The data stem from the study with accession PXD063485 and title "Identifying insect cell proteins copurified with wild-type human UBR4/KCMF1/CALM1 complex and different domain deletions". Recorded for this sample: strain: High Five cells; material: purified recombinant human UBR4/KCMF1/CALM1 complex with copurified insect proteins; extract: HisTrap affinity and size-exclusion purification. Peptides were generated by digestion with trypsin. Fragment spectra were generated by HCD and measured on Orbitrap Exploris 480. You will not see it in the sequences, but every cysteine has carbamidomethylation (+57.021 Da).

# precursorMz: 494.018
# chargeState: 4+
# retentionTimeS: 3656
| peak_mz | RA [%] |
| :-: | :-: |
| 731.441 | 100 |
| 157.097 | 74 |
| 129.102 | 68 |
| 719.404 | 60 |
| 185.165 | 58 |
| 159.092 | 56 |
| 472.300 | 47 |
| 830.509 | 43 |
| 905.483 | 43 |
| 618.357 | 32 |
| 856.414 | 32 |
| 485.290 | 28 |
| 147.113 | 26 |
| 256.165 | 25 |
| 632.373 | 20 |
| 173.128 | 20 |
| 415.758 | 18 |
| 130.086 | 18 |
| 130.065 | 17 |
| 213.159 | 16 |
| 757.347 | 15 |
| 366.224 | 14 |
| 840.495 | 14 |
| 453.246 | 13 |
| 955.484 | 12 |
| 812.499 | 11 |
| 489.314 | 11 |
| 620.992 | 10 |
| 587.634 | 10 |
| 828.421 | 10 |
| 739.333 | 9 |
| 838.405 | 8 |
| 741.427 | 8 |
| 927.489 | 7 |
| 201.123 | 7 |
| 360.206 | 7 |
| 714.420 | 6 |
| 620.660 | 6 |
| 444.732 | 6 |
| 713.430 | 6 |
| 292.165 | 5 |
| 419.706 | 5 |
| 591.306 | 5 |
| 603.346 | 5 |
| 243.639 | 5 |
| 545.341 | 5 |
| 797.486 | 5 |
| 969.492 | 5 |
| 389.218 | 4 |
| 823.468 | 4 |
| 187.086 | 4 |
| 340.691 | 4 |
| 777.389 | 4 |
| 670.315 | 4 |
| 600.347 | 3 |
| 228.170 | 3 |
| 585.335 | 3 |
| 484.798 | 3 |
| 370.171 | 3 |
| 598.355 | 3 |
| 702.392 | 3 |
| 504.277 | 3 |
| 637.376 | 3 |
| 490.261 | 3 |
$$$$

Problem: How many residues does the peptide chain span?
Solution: Number of residues: 17.

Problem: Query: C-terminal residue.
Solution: Lysine [K].

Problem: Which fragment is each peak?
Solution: 129.102 y1-18 | 719.404 y6 | 185.165 a2 | 159.092 imm(W) | 905.483 y7 | 147.113 y1 | 632.373 y5 | 130.086 y1-17 | 213.159 b2 | 453.246 y7^2+ | 620.992 y16^3+ isotope | 587.634 y15^3+ | 360.206 y6^2+ | 620.660 y16^3+ | 444.732 y7-17^2+ | 545.341 y4 | 969.492 b9

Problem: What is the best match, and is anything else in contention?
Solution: LVERPEGTSVWSSLREK (prob. 99%)

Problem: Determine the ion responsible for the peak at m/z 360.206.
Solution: That's y6^2+ at m/z 360.206, in other words the last 6 residues (SSLREK), charge 2+.

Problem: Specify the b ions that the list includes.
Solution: b2 and b9.

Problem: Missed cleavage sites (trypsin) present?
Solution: The missed-cleavage count is 1, with no cut after R15.

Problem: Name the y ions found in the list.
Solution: y1, y4, y5, y6, y7, y15 and y16.